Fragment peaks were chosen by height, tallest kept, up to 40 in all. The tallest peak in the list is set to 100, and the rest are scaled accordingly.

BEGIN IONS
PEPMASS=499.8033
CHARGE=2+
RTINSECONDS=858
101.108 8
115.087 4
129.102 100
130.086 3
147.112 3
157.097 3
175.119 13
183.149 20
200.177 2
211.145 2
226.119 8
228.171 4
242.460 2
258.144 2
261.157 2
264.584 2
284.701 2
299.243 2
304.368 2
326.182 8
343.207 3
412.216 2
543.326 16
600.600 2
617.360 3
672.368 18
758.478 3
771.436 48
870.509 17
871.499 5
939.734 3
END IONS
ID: KVVEVTPAR (confidence 99%)
Molecular formula: C44H79N13O13
Calculated mass: 997.5920 Da
Mass error: +0.0 ppm
Share of listed intensity explained: 46%
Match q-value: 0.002
Source protein: RRM domain-containing protein (PCOR1329_LOCUS30819, A0ABN9SME9)
Residues: 261-269
Precursor neutral mass: 997.592 Da
Residues the ladder does not order: V5-T6, P7-A8
Interpreted peaks: [(175.12, "y1"), (343.21, "y3"), (543.33, "y5"), (672.37, "y6"), (771.44, "y7"), (870.51, "y8"), (228.17, "b2"), (326.18, "y3-17"), (211.15, "b2-17"), (101.11, "a1"), (200.18, "a2"), (299.24, "a3")]

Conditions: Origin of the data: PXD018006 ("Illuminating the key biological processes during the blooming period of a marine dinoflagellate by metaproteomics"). Sample species: Prorocentrum donghaiense. Metaproteomic comparison of field-collected cells of the bloom-forming marine dinoflagellate Prorocentrum donghaiense at non-bloom, mid-bloom and late-bloom stages, asking how high biomass growth is sustained under low CO2 and inorganic nutrients. The deposited runs appear to be high-pH fractions of peptide samples. Sample conditions: material: cells (field phytoplankton); setting: coastal sea, dinoflagellate bloom area; extract: tryptic peptides, high-pH reversed-phase fraction. For digestion, trypsin was used. Mass spectrometer Q Exactive HF, fragmentation HCD.